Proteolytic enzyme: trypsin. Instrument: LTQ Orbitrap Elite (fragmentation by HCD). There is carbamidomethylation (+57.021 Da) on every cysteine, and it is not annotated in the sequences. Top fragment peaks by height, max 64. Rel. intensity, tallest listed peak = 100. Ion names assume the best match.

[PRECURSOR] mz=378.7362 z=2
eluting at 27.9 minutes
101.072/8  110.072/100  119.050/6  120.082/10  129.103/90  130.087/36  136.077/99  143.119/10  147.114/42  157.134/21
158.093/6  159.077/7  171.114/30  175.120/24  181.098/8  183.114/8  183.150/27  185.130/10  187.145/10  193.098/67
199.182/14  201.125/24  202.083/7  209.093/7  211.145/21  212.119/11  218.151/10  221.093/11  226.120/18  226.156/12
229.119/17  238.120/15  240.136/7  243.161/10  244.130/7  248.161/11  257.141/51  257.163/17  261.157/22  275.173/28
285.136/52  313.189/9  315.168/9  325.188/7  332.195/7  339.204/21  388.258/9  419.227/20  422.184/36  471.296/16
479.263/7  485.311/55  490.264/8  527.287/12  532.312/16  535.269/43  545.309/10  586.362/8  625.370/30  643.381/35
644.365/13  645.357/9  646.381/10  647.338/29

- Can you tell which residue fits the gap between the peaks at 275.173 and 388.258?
  The spacing of 113.085 matches leucine or isoleucine (L/I), whose residue mass is 113.084.

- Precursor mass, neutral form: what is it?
  The value is 755.458 Da, the product of (m/z − 1.00728) and 2.

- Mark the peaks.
  147.114 y1, 275.173 y2, 388.258 y3, 485.311 y4, 243.161 y4^2+, 586.362 y5, 643.381 y6, 171.114 b2, 129.103 y1-H2O, 130.087 y1-NH3, 257.163 y2-H2O, 625.370 y6-H2O, 313.189 y6-H2O^2+, 143.119 a2, 339.204 PIQ internal, 101.072 immonium Q

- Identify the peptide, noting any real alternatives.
  IGTPIQK (0.99)